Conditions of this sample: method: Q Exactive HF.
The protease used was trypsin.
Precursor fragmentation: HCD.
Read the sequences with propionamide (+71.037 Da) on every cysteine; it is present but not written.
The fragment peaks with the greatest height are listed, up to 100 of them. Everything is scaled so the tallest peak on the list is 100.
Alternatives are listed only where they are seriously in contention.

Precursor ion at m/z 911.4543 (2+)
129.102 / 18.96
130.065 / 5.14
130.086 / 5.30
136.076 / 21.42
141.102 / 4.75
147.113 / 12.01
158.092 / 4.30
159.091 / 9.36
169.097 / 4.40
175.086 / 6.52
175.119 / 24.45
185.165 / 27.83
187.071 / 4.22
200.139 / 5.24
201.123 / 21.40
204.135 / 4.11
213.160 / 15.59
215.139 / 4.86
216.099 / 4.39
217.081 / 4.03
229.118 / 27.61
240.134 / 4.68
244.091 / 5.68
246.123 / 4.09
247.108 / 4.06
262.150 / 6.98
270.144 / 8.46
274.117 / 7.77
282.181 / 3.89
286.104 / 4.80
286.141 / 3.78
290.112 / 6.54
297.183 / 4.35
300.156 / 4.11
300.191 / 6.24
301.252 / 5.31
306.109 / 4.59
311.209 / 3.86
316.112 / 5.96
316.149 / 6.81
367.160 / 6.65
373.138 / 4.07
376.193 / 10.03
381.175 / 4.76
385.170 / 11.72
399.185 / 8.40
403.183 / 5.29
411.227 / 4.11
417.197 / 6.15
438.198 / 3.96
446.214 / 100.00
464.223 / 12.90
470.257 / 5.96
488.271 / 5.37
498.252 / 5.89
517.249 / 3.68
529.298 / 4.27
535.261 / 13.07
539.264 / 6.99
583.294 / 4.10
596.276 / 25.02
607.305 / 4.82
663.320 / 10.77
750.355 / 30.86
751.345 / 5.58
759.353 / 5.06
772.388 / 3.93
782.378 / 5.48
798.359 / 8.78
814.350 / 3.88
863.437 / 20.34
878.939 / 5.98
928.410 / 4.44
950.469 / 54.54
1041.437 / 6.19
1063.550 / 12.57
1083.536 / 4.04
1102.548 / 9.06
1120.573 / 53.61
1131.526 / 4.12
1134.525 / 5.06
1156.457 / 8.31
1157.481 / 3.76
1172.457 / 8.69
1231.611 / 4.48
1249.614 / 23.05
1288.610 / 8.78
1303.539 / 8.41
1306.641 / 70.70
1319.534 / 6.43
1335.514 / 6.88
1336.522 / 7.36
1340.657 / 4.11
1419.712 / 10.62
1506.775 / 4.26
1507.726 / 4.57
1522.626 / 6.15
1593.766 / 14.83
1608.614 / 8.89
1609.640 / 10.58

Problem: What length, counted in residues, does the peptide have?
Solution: It has 17 residues.

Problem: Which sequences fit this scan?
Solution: VESSLGEGLSLSQAW[Oxidation]SR (fairly high)

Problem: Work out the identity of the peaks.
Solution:
175.119,y1+ +R
262.150,y2+ +S
464.223,y3+ +W[Oxidation]
535.261,y4+ +A
663.320,y5+ +Q
750.355,y6+ +S
863.437,y7+ +L
950.469,y8+ +S
1063.550,y9+ +L
1120.573,y10+ +G
1249.614,y11+ +E
1306.641,y12+ +G
1419.712,y13+ +L
1593.766,y15+ +SS
229.118,b2+ +VE
316.149,b3+ +S
403.183,b4+ +S
759.353,b8+
158.092,y1-NH3+
446.214,y3-H2O+
517.249,y4-H2O+
1231.611,y11-H2O+
1288.610,y12-H2O+
385.170,b4-H2O+
498.252,b5-H2O+
1340.657,b14-H2O+
201.123,a2+
187.071,int GE
216.099,int SQ
217.081,int ES
244.091,int GEG
246.123,int AW[Oxidation]-CO
274.117,int AW[Oxidation]
290.112,int W[Oxidation]S
300.156,int LGE
417.197,int ESSL
159.091,immonium W

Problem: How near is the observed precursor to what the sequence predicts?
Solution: Theoretical m/z = 911.4525, thus error = +2.0 ppm.

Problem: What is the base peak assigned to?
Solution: Peak at m/z 446.214, assigned y3-H2O+: the last 3 residues (WSR), charge 1+ after loss of water.

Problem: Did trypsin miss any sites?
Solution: No.